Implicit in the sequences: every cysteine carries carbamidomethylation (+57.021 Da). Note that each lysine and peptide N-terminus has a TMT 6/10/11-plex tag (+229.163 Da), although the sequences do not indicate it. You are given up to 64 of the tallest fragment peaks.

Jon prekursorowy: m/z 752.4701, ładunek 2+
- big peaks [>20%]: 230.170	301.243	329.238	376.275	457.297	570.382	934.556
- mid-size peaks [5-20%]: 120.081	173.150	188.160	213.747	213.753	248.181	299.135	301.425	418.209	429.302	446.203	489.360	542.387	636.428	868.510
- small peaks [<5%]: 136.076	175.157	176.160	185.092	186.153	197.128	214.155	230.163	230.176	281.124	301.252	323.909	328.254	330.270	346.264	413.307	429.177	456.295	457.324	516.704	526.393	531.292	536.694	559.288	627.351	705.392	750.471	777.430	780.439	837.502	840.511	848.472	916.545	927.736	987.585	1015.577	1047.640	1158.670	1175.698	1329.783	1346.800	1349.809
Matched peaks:
376.275,y_1
489.360,y_2
636.428,y_3
750.471,y_4
837.502,y_5
934.556,y_6
1047.640,y_7
1175.698,y_8
329.238,b_1
457.297,b_2
570.382,b_3
868.510,b_6
1015.577,b_7
916.545,y_6-H2O
1158.670,y_8-NH3
301.243,a_1
429.302,a_2
542.387,a_3
840.511,a_6
987.585,a_7
185.092,int. PS
281.124,int. PSN-H2O
299.135,int. PSN
446.203,int. PSNF
559.288,int. PSNFL
120.081,imm(F)
230.170,tag ion
Proposed sequence: VQLPSNFLK
Reliability: 0.99
Mods: only the fixed ones
Calculated mass: 1502.9226 Da
Precursor error: +2.0 ppm
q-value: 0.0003
Organism: Mus musculus
Precursor neutral mass: 1502.926 Da
Residues whose order the peaks leave open: none

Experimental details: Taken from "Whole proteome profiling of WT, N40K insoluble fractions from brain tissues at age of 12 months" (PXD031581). Sample species: Mus musculus. Recorded for this sample: run type: fraction series; material: hippocampus; time: 12 months of age; extract: RIPA-insoluble fraction (8 M urea, 2% SDS); tmt mix: wild type and N40K transgenic; fraction: 34. Cleavage enzyme: trypsin. Instrument: Q Exactive HF, HCD.